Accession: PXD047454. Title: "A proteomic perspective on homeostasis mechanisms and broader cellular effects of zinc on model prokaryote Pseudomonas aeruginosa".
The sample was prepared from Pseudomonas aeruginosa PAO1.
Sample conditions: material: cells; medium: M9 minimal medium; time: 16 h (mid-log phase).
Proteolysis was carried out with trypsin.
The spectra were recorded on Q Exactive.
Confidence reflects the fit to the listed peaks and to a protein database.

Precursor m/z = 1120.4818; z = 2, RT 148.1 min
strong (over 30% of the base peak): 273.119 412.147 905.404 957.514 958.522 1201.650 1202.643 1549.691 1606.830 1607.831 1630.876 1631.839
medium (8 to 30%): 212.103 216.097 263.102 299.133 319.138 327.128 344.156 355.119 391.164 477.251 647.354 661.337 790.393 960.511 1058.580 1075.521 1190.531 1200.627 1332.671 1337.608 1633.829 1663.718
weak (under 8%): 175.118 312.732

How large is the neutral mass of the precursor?
2238.949 Da, where the mass equals 2 times (m/z − 1.00728).

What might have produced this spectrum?
EENGFNPDFDAVDEATWQR
Match confidence: very strong, 99%
Competing matches: none in contention

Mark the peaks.
y13 at 1549.691, b4-18 at 412.147, y7 at 905.404, y11 at 1337.608, y14 at 1663.718, y6 at 790.393, y9 at 1075.521, y10 at 1190.531, b3-18 at 355.119, internal NGF at 319.138, y5 at 661.337, internal NPD at 327.128, y1 at 175.118